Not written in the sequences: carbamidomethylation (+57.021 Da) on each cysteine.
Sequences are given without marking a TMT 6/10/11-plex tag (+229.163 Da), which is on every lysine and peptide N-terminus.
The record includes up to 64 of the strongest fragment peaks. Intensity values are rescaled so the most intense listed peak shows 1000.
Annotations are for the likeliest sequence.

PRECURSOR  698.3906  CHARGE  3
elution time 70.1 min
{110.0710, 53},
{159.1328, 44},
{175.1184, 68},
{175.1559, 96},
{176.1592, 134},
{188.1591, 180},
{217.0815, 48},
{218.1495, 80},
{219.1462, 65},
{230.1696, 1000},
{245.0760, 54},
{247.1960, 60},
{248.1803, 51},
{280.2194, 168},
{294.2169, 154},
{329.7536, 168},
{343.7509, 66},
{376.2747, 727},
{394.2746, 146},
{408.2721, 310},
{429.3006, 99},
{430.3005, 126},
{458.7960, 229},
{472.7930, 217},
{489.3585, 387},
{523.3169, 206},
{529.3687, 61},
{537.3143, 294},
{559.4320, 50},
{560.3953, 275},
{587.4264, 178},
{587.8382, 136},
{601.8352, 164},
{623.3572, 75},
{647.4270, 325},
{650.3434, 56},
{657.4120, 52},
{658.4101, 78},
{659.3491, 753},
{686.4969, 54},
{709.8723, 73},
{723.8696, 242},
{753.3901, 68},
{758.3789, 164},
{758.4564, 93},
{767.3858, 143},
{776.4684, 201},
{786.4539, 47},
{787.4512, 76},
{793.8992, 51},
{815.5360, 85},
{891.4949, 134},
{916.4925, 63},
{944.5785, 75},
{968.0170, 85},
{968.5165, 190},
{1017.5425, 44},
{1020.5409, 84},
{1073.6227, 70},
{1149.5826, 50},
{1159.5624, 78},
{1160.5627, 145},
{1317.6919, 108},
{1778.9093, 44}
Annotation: [(217.0815, "int ES"), (230.1696, "whole tag"), (245.0760, "int ED"), (294.2169, "b1 2+"), (343.7509, "b2 2+"), (376.2747, "y1"), (408.2721, "b3 2+"), (472.7930, "b4 2+"), (489.3585, "y2"), (537.3143, "b5 2+"), (559.4320, "a1"), (560.3953, "y3"), (587.4264, "b1"), (601.8352, "b6 2+"), (647.4270, "y4"), (650.3434, "b7-H2O 2+"), (659.3491, "b7 2+"), (686.4969, "b2"), (723.8696, "b8 2+"), (758.3789, "b9-H2O 2+"), (758.4564, "y5-H2O"), (767.3858, "b9 2+"), (776.4684, "y5"), (793.8992, "b10-H2O 2+"), (815.5360, "b3"), (891.4949, "y6"), (944.5785, "b4"), (1020.5409, "y7"), (1073.6227, "b5"), (1149.5826, "y8"), (1317.6919, "b7")]
Possible identities: {"KVEEEEDESALK": "confident"}
Chemical formula: C82[13C]12H156N17[15N]3O32; Monoisotopic mass: 2092.1508 Da; Precursor mass error: -0.4 ppm; Bond coverage: 11 of 11; Taxon: Homo sapiens; Precursor neutral mass: 2092.150 Da; Residues the ladder does not order: none

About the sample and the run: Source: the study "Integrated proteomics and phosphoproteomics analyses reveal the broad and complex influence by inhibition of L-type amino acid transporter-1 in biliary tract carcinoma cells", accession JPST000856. Origin (species): Homo sapiens. Conditions of this sample: strain: KKU-213; material: biliary tract cancer cells; extract: whole proteome. Proteins were cut into peptides with trypsin. The spectra were recorded on Q Exactive.